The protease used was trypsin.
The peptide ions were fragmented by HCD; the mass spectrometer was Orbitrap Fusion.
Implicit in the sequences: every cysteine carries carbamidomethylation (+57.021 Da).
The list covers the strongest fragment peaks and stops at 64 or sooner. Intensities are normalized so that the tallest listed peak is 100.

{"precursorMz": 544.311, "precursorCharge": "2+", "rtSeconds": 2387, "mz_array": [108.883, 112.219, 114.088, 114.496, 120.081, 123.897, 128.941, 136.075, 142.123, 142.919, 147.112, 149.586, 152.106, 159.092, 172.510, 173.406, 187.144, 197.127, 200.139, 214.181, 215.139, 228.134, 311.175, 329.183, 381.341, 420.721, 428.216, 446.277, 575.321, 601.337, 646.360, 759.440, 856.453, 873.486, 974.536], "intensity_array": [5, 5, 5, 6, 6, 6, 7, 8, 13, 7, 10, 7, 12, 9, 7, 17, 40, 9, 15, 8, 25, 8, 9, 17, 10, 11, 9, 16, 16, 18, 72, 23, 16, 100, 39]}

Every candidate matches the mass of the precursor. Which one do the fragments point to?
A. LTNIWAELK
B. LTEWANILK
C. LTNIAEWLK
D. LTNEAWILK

C, sequence LTNIAEWLK.

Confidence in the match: firm, 99%
Assignments: y1 = 147.11; imm W = 159.09; a2 = 187.14; b2-H2O = 197.13; int NI-CO = 200.14; b2 = 215.14; int NI = 228.13; b3-H2O = 311.18; b3 = 329.18; int NIAE = 428.22; y3 = 446.28; y4 = 575.32; y5 = 646.36; y6 = 759.44; y7-NH3 = 856.45; y7 = 873.49; y8 = 974.54